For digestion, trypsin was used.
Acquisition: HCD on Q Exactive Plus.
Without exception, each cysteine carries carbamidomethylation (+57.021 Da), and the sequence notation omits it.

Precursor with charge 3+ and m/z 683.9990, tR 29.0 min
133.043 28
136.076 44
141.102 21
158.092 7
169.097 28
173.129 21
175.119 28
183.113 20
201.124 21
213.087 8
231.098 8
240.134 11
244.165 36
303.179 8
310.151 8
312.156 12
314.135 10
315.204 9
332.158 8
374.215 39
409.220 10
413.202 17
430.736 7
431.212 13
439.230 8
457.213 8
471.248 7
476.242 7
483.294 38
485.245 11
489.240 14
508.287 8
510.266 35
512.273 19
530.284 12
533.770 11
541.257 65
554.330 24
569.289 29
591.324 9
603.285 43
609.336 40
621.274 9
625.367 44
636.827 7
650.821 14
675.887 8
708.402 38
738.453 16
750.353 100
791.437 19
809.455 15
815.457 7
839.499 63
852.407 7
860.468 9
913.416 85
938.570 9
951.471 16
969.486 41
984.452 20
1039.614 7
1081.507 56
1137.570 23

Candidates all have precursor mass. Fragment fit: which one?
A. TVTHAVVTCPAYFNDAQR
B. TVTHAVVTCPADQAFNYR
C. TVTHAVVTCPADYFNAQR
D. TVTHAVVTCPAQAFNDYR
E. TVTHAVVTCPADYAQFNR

A

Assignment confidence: 99%
Annotated peaks:
133.043 immonium C(cam)
136.076 immonium Y
141.102 internal-PA-CO
158.092 y_1-NH3
169.097 internal-PA
173.129 a_2
175.119 y_1
183.113 b_2-H2O
201.124 b_2
303.179 y_2
310.151 internal-THA
374.215 y_3
409.220 internal-VTHA
439.230 b_4
457.213 y_7++
476.242 b_9-H2O++
485.245 b_9++
489.240 y_4
510.266 b_5
533.770 b_10++
541.257 y_9++
569.289 b_11++
591.324 b_6-H2O
603.285 y_5
609.336 b_6
621.274 y_10++
650.821 b_12++
708.402 b_7
750.353 y_6
791.437 b_8-H2O
809.455 b_8
913.416 y_7
951.471 b_9-H2O
969.486 b_9
984.452 y_8
1081.507 y_9
1137.570 b_11
Probably mixed in: VTETVTIAAPAAPK/2 at m/z 684.89, with y_2 244.165, y_3 315.204, b_4 431.212, y_5 483.294, b_5 530.284, y_6 554.330, y_7 625.367, y_8 738.453, b_8 815.457, y_9 839.499, y_10 938.570, y_11 1039.614